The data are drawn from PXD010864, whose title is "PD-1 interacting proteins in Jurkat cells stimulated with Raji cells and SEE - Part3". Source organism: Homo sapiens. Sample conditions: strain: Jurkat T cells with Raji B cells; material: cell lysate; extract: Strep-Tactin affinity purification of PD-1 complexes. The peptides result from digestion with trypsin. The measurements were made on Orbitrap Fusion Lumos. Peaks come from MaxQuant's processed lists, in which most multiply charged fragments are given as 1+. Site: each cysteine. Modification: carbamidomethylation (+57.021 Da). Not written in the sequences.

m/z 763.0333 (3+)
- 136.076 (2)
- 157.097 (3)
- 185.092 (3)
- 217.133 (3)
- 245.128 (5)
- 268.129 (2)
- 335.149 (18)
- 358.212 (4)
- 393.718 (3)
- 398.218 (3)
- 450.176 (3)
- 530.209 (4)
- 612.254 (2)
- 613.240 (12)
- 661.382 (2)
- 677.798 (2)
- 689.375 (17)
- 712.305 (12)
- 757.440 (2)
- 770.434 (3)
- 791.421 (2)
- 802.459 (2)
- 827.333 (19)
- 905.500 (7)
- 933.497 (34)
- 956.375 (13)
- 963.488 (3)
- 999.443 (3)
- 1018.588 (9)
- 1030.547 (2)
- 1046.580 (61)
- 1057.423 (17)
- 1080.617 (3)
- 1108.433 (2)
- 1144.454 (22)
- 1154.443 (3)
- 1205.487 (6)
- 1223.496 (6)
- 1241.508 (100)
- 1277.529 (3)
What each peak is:
* 335.15 = y2+
* 450.18 = y3+
* 613.24 = y4+
* 712.31 = y5+
* 827.33 = y6+
* 956.38 = y7+
* 1057.42 = y8+
* 1144.45 = y9+
* 1241.51 = y10+
* 677.80 = y11++
* 689.38 = b5+
* 393.72 = b6++
* 933.50 = b7+
* 1046.58 = b8+
* 1223.50 = y10-H2O+
* 612.25 = y10-H2O++
* 661.38 = a5+
* 905.50 = a7+
* 1018.59 = a8+
* 157.10 = internal-PS-CO
* 185.09 = internal-PS
* 217.13 = internal-PF-CO
* 245.13 = internal-PF
* 358.21 = internal-LPF
* 530.21 = internal-PSTED
* 136.08 = imm. Y
Plausible peptides:
#1 KFHYLPFLPSTEDVYDCR (0.99)
Modified residues: only the fixed ones; Elemental formula: C106H151N25O30S; Mass error: +0.1 ppm; Cleavages seen: 12 of 17; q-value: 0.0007; Taxon: Homo sapiens; Order taken from the database: K1-L5, C17-R18